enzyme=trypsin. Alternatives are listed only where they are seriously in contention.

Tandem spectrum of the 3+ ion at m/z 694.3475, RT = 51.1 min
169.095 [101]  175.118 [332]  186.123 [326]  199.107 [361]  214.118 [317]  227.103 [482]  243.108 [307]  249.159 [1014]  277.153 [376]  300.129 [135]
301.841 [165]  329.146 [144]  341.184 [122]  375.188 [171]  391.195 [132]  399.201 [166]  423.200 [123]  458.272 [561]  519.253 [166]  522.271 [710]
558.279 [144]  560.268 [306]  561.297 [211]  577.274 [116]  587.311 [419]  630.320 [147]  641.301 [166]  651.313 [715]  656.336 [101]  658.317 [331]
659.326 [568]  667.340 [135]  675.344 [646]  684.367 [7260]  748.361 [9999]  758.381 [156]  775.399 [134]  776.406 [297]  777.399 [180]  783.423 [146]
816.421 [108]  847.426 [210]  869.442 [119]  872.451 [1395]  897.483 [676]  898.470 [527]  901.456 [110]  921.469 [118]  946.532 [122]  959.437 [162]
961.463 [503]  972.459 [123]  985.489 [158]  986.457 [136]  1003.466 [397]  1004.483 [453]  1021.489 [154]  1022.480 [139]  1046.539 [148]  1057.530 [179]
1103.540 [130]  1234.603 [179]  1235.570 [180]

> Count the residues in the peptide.
19 residues.

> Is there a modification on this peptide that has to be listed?
Yes. What should be reported: oxidation on M18.

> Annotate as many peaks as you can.
y(1)+ 175.12, int VN-CO 186.12, int PE-CO 199.11, int VN 214.12, int PE 227.10, int NQ 243.11, a(2)+ 249.16, b(2)+ 277.15, int NQG 300.13, b(3)+ 391.20, y(3)+ 423.20, y(4)-CH4SO+ 458.27, b(4)+ 519.25, y(4)+ 522.27, y(5)-CH4SO+ 587.31, y(5)+ 651.31, b(6)-NH3+ 658.32, b(6)+ 675.34, y(6)-CH4SO+ 684.37, y(6)+ 748.36, b(7)-H2O+ 758.38, y(7)+ 847.43, y(8)+ 961.46, b(10)-H2O+ 1003.47, b(10)+ 1021.49, b(11)-NH3+ 1103.54, b(12)+ 1234.60

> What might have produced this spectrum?
- YINQGVTTGSVNVPEVTM[+15.9949]R - firm, 99%

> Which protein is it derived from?
2-oxoglutarate reductase (SMACR_04507, A0A8S8ZX46), residues 367 to 385.